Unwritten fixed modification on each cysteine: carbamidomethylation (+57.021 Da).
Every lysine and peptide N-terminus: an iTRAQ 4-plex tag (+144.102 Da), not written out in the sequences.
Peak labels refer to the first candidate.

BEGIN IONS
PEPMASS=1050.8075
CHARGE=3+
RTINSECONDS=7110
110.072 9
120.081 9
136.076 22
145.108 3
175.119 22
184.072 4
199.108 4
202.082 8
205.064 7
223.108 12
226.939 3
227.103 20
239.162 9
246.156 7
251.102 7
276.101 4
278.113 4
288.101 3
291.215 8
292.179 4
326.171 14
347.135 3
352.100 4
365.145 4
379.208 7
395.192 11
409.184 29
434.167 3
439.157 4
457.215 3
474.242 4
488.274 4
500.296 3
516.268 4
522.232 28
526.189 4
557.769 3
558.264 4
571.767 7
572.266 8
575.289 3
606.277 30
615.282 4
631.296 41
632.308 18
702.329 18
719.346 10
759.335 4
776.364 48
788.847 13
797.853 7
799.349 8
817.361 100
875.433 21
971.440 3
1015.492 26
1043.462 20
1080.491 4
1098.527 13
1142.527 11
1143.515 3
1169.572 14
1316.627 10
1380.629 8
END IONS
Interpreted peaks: b6 at 817.36, y8 at 776.36, b4 at 631.30, b10-H2O^2 at 606.28, b6^2 at 409.18, b8^2 at 522.23, y11-CH4SO at 1015.49, y1 at 175.12, imm(Y) at 136.08, y9 at 875.43, b8 at 1043.46, internal-PE at 227.10, y6 at 632.31, b5 at 702.33, internal-PEV at 326.17, internal-SY-CO at 223.11, b9 at 1142.53, y7 at 719.35, imm(F) at 120.08, imm(H) at 110.07, b9^2 13C at 572.27, internal-NS at 202.08, y14-CH4SO at 1380.63, b6-H2O at 799.35, y2 at 246.16, internal-M[+15.9949]G at 205.06, internal-SY at 251.10, b9^2 at 571.77, b2 at 379.21, b10^2 at 615.28, internal-M[+15.9949]GM[+15.9949] at 352.10, a3 at 488.27, y4 at 474.24, internal-NS-H2O at 184.07, b3 at 516.27, internal-AM[+15.9949]G at 276.10, internal-YN at 278.11, internal-PE-CO at 199.11, y5-NH3 at 558.26, internal-HDAD at 439.16, internal-SYN at 365.15, y8-NH3 at 759.34, b1 at 292.18, y4-NH3 at 457.22, intact tag at 145.11, y5 at 575.29, internal-SYN-H2O at 347.14
Possible identities:
1. FSHDADPEVSYNSIFAM[+15.9949]GM[+15.9949]VGSGTNNAR: very strong
Formula: C130[13C]3H200N37[15N]O47S2
Monoisotopic mass: 3149.3940 Da
Precursor error: +2.1 ppm
Cleavages seen: 17 of 27
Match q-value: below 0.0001
Observed mass: 3149.401 Da
Order not fixed by the main ion series: P7-E8, Y11-M19

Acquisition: The sample was sourced from Mus musculus. The study asks how type I interferon (IFN-α) changes protein phosphorylation in the brain. Primary mouse microglia and astrocytes were treated with IFN-α for 0, 5, 15 and 30 min, and cerebella of transgenic GIFN39 mice with brain-targeted IFN-α production were compared with wild-type mice. Conditions were multiplexed with isobaric labels, and peptides were split into phospho-enriched and non-phosphorylated populations with HILIC fractionation. Recorded for this sample: material: primary astrocytes; extract: singly phosphorylated peptides; fraction: 2. The digest was prepared with trypsin. Spectra were acquired on Q Exactive.